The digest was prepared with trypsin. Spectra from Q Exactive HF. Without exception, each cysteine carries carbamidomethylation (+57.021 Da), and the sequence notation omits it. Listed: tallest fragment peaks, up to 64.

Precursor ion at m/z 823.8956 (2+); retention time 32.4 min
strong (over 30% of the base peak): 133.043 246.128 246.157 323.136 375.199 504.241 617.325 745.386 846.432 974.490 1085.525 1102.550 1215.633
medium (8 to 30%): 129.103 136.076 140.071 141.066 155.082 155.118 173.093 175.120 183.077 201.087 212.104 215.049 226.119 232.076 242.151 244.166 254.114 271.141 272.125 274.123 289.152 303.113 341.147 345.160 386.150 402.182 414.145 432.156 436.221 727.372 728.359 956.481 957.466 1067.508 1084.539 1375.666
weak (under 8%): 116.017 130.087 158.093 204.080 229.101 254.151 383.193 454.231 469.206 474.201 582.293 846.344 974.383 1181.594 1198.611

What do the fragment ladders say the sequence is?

With a charge of 2+, the precursor at m/z 823.8956 amounts to 1645.777 Da as a neutral molecule.

y ladder, read from the C-terminal end, beginning with water plus a proton (19.018):
y1 175.120: +156.102 = R
y2 246.157: +71.037 = A
y3 375.199: +129.042 = E
y4 504.241: +129.042 = E
y5 617.325: +113.084 = L/I
y6 745.386: +128.061 = Q
y7 846.432: +101.046 = T
y8 974.490: +128.058 = Q
y9 1102.550: +128.060 = Q
y10 1215.633: +113.083 = L/I
y11 1375.666: +160.033 = C(+57.02)
Beyond the last y ion, up to the whole peptide (MH+): 271.12 = a mass that would fit D + R

Reading the b ions from the N-terminus, with a proton (1.007) as the start:
b2 201.087: +200.080 = a mass that would fit A + E
b3 272.125: +71.038 = A
b4 432.156: +160.031 = C(+57.02)

Sequence with mass gaps: [200.080]ACLQQTQLEEAR. L is written for L/I.

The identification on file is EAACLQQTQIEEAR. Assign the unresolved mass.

200.080 Da is EA, whose residues add up to 200.080.
Total: 1645.773 Da calculated, 1645.777 Da from the precursor.

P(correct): 99%
Marked peaks: 133.043 [immonium C(cam)] | 158.093 [y1-NH3] | 173.093 [a2] | 175.120 [y1] | 183.077 [b2-H2O] | 201.087 [b2] | 204.080 [internal AC-CO] | 232.076 [internal AC] | 242.151 [internal LQ] | 246.128 [internal CL-CO] | 246.157 [y2] | 254.114 [b3-H2O] | 272.125 [b3] | 274.123 [internal CL] | 303.113 [internal AAC] | 345.160 [internal ACL] | 375.199 [y3] | 402.182 [internal CLQ] | 414.145 [b4-H2O] | 432.156 [b4] | 504.241 [y4] | 617.325 [y5] | 727.372 [y6-H2O] | 728.359 [y6-NH3] | 745.386 [y6] | 846.432 [y7] | 956.481 [y8-H2O] | 957.466 [y8-NH3] | 974.490 [y8] | 1084.539 [y9-H2O] | 1085.525 [y9-NH3] | 1102.550 [y9] | 1198.611 [y10-NH3] | 1215.633 [y10] | 1375.666 [y11]